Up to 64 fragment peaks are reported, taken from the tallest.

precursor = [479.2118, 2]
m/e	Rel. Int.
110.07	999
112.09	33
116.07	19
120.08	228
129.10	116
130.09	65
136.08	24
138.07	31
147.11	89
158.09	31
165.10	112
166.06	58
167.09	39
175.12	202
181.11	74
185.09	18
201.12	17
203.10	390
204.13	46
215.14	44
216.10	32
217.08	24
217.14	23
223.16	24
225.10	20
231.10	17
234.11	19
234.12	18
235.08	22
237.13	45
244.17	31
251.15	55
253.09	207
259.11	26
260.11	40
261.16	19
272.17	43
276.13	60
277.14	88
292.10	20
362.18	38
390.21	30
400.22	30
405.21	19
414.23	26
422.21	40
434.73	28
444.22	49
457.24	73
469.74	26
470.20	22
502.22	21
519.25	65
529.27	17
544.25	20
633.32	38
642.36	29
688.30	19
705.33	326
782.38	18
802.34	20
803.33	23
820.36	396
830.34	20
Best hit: HDWNTER
Certainty: 0.99
Alternatives: nothing close
Chemical formula: C40H56N14O14
Calculated mass: 956.4100 Da
Precursor mass error: -1.0 ppm
Intensity explained: 59%
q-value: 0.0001
Taxon: Bos taurus
Residues whose order the peaks leave open: T5-E6
Assigned peaks: 110.07: H immonium, 820.36: y(6)+, 203.10: int. TE-CO, 705.33: y(5)+, 253.09: b(2)+, 175.12: y(1)+, 519.25: y(4)+, 112.09: R-NH3 immonium, 216.10: int. NT, 158.09: y(1)-NH3+, 803.33: y(6)-NH3+, 470.20: p-H2O++, 235.08: b(2)-H2O+, 502.22: y(4)-NH3+, 802.34: y(6)-H2O+, 225.10: a(2)+, 405.21: y(3)+, 688.30: y(5)-NH3+, 231.10: int. TE

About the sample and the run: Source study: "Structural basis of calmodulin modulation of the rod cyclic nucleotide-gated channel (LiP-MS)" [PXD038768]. The biological source of the sample is Bos taurus. Limited proteolysis coupled to mass spectrometry (LiP-MS) was used to map structural changes in the rod cyclic nucleotide-gated channel when it binds calmodulin, directly in native bovine rod outer segment membranes. Membrane suspensions were incubated with increasing amounts of calmodulin (0-3 ug) and briefly digested with proteinase K (LiP), or mock-treated with water as trypsin-only controls, in quadruplicates. Sample details: material: rod outer segment membranes. The digest was prepared with trypsin. The peptide ions were fragmented by HCD; the mass spectrometer was Orbitrap Exploris 480.